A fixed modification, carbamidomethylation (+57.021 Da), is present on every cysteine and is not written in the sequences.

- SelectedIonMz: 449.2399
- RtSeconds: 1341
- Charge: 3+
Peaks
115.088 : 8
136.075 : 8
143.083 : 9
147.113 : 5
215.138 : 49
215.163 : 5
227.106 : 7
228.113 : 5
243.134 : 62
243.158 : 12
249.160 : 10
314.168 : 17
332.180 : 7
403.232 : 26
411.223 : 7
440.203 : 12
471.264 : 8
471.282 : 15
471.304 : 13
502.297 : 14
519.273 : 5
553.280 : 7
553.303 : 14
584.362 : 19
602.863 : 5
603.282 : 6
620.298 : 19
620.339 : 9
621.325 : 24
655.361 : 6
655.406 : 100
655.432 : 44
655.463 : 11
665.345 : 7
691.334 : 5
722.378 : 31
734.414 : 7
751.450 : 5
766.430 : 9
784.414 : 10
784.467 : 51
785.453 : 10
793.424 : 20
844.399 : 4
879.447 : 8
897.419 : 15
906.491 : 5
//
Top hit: AAAPEIAGYVAGQK
Certainty: very high, 99%
Monoisotopic mass: 1344.7038 Da; Mass error: -4.4 ppm; Explained intensity: 19%; Observed mass: 1344.698 Da
Annotation: 115.09 a_2 | 136.08 Y immonium | 143.08 b_2 | 147.11 y_1 | 403.23 y_4 | 502.30 y_5 | 553.30 b_6 | 722.38 y_7 | 793.42 y_8 | 906.49 y_9

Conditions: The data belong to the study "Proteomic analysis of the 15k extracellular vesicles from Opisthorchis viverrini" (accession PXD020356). The sample under study is from Opisthorchis viverrini. The sample: material: extracellular vesicles pelleting at 15,000 g (microvesicles); extract: EV cargo (luminal) proteins. Digest: trypsin. The measurements were made on TripleTOF 6600.